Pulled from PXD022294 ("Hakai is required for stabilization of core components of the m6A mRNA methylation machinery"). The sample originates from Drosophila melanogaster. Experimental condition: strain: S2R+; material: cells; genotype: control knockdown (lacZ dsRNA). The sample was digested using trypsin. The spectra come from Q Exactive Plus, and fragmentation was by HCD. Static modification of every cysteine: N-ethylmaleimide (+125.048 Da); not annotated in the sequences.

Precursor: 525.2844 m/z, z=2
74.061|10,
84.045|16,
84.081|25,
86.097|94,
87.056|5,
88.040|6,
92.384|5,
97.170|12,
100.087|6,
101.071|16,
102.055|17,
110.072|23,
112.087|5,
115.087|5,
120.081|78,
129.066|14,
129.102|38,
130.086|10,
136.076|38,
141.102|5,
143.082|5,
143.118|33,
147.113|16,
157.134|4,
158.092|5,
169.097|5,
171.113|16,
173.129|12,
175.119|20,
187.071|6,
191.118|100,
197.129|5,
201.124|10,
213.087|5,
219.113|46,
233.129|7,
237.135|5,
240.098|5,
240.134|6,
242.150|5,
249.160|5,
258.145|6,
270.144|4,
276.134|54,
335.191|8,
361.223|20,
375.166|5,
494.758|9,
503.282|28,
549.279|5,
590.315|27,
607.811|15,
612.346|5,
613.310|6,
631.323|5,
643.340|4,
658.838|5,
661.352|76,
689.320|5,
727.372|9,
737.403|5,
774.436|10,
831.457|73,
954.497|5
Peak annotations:
ion	m/z
T immonium	74.06
K-NH3 immonium	84.08
L/I immonium	86.10
F immonium	120.08
y1-H2O	129.10
y1-NH3	130.09
internal PA-CO	141.10
internal GI-CO	143.12
y1	147.11
internal PA	169.10
internal GI	171.11
a2	191.12
b2	219.11
internal GIA	242.15
internal PAT	270.14
b3	276.13
y3	335.19
y5	503.28
y6	590.32
y7-H2O	643.34
y7	661.35
y8	774.44
y9	831.46
Best hit: AFGIASPATSK
Est. probability: 99%
Monoisotopic mass: 1048.5553 Da
Error: -1.0 ppm
Intensity explained: 67%
Cleavages seen: 7 of 10
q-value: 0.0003
Protein match: Kinesin heavy chain 73, isoform E (Khc-73, A0A0B4KFR5)
Protein positions: 1431-1441
Protein's organism: Drosophila melanogaster
Measured neutral mass: 1048.554 Da
Stretches of unproven order: A1-F2, P7-A8, T9-S10